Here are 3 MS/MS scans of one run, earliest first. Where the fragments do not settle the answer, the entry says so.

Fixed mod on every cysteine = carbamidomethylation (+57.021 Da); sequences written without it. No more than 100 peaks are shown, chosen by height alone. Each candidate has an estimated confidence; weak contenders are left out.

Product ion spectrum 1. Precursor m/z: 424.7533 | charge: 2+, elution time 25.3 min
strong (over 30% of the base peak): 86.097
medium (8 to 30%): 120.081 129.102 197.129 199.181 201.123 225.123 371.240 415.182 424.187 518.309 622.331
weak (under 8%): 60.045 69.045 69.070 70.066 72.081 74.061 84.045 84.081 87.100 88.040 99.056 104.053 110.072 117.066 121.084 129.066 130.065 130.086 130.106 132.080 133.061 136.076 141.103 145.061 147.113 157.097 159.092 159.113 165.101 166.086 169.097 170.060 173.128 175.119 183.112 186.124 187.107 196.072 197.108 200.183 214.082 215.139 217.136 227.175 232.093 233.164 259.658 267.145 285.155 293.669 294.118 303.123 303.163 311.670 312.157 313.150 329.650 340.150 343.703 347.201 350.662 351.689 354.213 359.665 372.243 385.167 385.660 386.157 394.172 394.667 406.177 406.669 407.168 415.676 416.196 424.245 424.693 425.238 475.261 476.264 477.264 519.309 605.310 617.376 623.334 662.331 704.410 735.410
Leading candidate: unidentified
A peptide near this m/z would explain some peaks: GSSVFPVR (2+), giving b2 145.061, y1 175.119, b3 232.093, y3 371.240, y4 518.309, y5 617.376, y6 704.410

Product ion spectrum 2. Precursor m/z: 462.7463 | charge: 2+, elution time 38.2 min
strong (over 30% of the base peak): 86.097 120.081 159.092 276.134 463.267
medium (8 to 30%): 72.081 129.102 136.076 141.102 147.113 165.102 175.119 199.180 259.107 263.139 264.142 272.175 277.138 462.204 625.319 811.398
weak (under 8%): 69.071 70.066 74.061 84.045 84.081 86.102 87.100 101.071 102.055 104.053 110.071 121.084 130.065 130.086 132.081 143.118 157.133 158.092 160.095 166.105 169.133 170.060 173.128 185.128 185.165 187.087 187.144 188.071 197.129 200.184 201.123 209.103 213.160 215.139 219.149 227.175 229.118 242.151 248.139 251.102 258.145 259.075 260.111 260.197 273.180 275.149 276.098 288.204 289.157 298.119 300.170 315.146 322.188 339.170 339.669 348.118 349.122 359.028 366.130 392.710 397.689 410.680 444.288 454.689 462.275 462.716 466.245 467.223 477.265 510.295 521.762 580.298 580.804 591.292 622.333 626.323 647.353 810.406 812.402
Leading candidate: LWDSYIK
Match confidence: strong
Could also be: none
Calculated mass: 923.4753 Da
Bonds covered: 5 of 6
Order not shown by the fragments: S4-Y5
Peaks accounted for:
- imm. K-NH3, 84.081
- imm. L/I, 86.097
- imm. L/I isotope, 87.100
- y1-H2O, 129.102
- y1-NH3, 130.086
- imm. Y, 136.076
- y1, 147.113
- imm. W, 159.092
- imm. W isotope, 160.095
- y2, 260.197
- a2, 272.175
- a2 isotope, 273.180
- b2, 300.170
- internal DSY-H2O, 348.118
- internal DSY-H2O isotope, 349.122
- internal DSY, 366.130
- y6-NH3(2+), 397.689
- y4, 510.295
- y5, 625.319
- y5 isotope, 626.323
- y6, 811.398
- y6 isotope, 812.402

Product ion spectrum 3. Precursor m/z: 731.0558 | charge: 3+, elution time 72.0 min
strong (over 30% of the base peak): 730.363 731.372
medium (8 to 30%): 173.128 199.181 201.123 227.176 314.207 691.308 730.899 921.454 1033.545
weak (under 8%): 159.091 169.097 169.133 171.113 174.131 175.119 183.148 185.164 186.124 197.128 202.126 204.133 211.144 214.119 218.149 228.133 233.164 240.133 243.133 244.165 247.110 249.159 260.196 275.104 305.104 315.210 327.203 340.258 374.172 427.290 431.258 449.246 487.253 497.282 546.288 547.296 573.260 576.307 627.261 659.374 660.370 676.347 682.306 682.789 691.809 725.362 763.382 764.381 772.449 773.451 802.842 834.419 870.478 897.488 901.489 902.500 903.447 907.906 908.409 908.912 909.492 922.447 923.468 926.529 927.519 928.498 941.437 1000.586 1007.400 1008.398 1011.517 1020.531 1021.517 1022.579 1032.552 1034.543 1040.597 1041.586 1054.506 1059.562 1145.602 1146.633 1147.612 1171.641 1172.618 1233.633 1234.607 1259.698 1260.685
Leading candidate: VIFHPVFSLMVSASEDATIK
Match confidence: strong
Could also be: none
Calculated mass: 2190.1395 Da
Bonds covered: 9 of 19
Order not shown by the fragments: V1-H4, P5-S8, E15-T18, I19-K20
Peaks accounted for:
- a2, 185.164
- y2, 260.196
- b4, 497.282
- y6, 676.347
- y7, 763.382
- y7 isotope, 764.381
- y8, 834.419
- y9-H2O, 903.447
- b8-H2O, 909.492
- y9, 921.454
- b8, 927.519
- y10, 1020.531
- b9-H2O, 1022.579
- b9, 1040.597
- b10, 1171.641

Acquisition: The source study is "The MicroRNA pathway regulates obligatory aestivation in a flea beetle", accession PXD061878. The material is from Psylliodes chrysocephalus. Sample details: material: whole body, adult females (pool of 4). Digestion enzyme: trypsin. Instrument = Q Exactive; fragmentation = HCD.